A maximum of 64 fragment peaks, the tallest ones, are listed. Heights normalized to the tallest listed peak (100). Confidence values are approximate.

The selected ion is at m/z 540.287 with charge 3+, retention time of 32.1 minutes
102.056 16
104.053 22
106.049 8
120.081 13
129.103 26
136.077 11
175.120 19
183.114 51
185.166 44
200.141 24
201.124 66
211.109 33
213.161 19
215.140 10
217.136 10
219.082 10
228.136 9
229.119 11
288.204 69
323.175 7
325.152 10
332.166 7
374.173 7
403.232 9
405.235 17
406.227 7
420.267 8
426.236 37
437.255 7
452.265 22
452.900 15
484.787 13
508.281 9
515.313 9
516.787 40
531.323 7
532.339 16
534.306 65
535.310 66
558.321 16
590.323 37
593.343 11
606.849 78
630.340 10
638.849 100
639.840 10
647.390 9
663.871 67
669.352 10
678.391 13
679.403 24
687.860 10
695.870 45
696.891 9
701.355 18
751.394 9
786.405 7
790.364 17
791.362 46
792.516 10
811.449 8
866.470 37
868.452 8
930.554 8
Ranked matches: {"EVNPFEIIQAM(ox)RR": "99%"}
Mods: oxidation on M11
Formula: C70H115N21O21S
Calculated mass: 1617.8297 Da
Matched intensity: 46%
Cleavages seen: 6 of 12
Measured neutral mass: 1617.839 Da
Order not fixed by the main ion series: E1-V2, I7-R12
Fragment assignments:
102.056 16 a1
104.053 22 M immonium
106.049 8 n/a
120.081 13 F immonium
129.103 26 n/a
136.077 11 n/a
175.120 19 y1
183.114 51 n/a
185.166 44 n/a
200.141 24 n/a
201.124 66 a2
211.109 33 b2-H2O
213.161 19 n/a
215.140 10 n/a
217.136 10 n/a
219.082 10 n/a
228.136 9 n/a
229.119 11 b2
288.204 69 n/a
323.175 7 n/a
325.152 10 b3-H2O
332.166 7 n/a
374.173 7 internal PFE
403.232 9 n/a
405.235 17 n/a
406.227 7 n/a
420.267 8 y7-CH4SO++
426.236 37 y10+++
437.255 7 n/a
452.265 22 y7++
452.900 15 n/a
484.787 13 y8-CH4SO++
508.281 9 n/a
515.313 9 n/a
516.787 40 y8++
531.323 7 n/a
532.339 16 n/a
534.306 65 n/a
535.310 66 n/a
558.321 16 y9-CH4SO++
590.323 37 y9++
593.343 11 n/a
606.849 78 y10-CH4SO++
630.340 10 y10-NH3++
638.849 100 y10++
639.840 10 n/a
647.390 9 n/a
663.871 67 y11-CH4SO++
669.352 10 n/a
678.391 13 n/a
679.403 24 n/a
687.860 10 n/a
695.870 45 y11++
696.891 9 n/a
701.355 18 n/a
751.394 9 n/a
786.405 7 n/a
790.364 17 n/a
791.362 46 n/a
792.516 10 n/a
811.449 8 n/a
866.470 37 n/a
868.452 8 n/a
930.554 8 n/a

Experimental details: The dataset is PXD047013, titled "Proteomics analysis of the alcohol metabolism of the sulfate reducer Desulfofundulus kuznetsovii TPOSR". The sample was taken from Desulfofundulus sp. TPOSR. Sample conditions: strain: TPOSR (DSM 110707); genome: GCF_011393055.1; material: cells; treatment: lactate (20 mM) as electron donor; time: mid-exponential phase. Proteins were subjected to digestion with trypsin. Spectra were acquired by HCD fragmentation; the instrument was Orbitrap Exploris 480.